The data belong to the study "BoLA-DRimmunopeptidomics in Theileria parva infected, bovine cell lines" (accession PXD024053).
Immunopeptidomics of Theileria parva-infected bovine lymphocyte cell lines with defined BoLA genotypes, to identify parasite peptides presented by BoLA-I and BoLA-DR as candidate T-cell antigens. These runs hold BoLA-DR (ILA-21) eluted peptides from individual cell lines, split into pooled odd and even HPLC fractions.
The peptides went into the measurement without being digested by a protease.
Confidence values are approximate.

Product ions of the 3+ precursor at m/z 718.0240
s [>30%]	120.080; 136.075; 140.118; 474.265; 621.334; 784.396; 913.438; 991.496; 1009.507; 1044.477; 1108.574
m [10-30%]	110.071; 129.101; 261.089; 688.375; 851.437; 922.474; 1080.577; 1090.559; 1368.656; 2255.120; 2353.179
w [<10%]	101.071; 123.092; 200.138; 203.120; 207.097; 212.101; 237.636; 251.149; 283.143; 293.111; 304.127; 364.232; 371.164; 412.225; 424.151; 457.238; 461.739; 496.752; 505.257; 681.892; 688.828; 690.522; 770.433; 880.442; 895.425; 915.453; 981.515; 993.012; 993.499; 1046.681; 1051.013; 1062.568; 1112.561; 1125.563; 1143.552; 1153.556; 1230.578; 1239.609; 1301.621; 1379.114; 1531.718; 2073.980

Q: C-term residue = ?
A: R, arginine.

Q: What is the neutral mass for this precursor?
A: (m/z − 1.00728) × 3 = 2151.050 Da.

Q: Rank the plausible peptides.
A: AAREFLYASVMEYFPTTR (0.99)

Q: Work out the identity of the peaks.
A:
y4	474.265
y4++	237.636
y5	621.334
y6	784.396
y7	913.438
y8	1044.477
y9	1143.552
y10	1230.578
y11	1301.621
b6	688.375
b7	851.437
b8	922.474
b8++	461.739
b9	1009.507
b9++	505.257
b10	1108.574
b11	1239.609
b12	1368.656
b13	1531.718
y4-NH3	457.238
y7-H2O	895.425
b9-H2O	991.496
b10-H2O	1090.559
a9	981.515
a10	1080.577
internal ME	261.089
internal EY	293.111
internal MEY	424.151
immonium F	120.080
immonium Y	136.075

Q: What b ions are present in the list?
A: b6, b7, b8, b9, b10, b11, b12 and b13.